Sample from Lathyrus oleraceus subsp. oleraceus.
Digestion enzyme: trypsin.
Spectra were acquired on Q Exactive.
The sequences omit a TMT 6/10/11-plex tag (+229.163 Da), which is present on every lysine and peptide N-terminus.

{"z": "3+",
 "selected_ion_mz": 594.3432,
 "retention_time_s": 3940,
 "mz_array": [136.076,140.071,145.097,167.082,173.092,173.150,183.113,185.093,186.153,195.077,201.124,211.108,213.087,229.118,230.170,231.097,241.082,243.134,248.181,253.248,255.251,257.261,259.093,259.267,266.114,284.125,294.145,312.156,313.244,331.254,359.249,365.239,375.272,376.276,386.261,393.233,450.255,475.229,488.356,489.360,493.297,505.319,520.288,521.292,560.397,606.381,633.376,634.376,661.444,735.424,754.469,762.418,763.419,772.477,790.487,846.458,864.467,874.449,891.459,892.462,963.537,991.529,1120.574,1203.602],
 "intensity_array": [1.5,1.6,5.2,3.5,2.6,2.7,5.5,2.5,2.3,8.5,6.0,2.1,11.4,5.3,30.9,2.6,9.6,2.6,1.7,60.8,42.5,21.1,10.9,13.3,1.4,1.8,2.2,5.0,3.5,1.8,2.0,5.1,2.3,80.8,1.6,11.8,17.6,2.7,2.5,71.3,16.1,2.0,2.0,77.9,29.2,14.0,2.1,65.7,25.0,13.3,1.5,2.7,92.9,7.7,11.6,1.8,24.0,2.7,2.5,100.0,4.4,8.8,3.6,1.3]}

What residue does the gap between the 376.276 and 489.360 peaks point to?
Peak-to-peak difference 113.084; matches leucine or isoleucine (L/I), residue mass 113.084.

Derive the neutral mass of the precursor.
From (m/z − 1.00728) × 3 we get 1780.008 Da.

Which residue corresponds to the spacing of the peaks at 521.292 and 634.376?
Difference 113.084, in line with leucine or isoleucine (L/I) (residue mass 113.084).

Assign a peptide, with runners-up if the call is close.
* YGAIEEVETAIK (prob. 99%)

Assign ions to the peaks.
376.276 y1 | 489.360 y2 | 560.397 y3 | 661.444 y4 | 790.487 y5 | 393.233 b1 | 450.255 b2 | 521.292 b3 | 634.376 b4 | 763.419 b5 | 892.462 b6 | 991.529 b7 | 1120.574 b8 | 359.249 y1-NH3 | 772.477 y5-H2O | 874.449 b6-H2O | 1203.602 b9-H2O | 365.239 a1 | 493.297 a3 | 606.381 a4 | 735.424 a5 | 864.467 a6 | 963.537 a7 | 145.097 int(TA-CO) | 173.092 int(TA) | 201.124 int(EV-CO) | 211.108 int(EV-H2O) | 213.087 int(ET-H2O) | 229.118 int(EV) | 231.097 int(ET) | 241.082 int(EE-H2O) | 243.134 int(IE) | 259.093 int(EE) | 136.076 Y immonium | 230.170 cleaved tag

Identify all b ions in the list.
b1, b2, b3, b4, b5, b6, b7 and b8.

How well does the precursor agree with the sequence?
Compared with the calculated m/z (594.3414), the error amounts to +3.0 ppm.

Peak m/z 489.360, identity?
m/z 489.360 is y2: the last 2 residues (IK), charge 1+.

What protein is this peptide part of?
Chaperone protein ClpB1 (KIW84_041583, A0A9D4XD03, Pisum sativum), residues 504 to 515 (other genes whose proteins hold it: 1).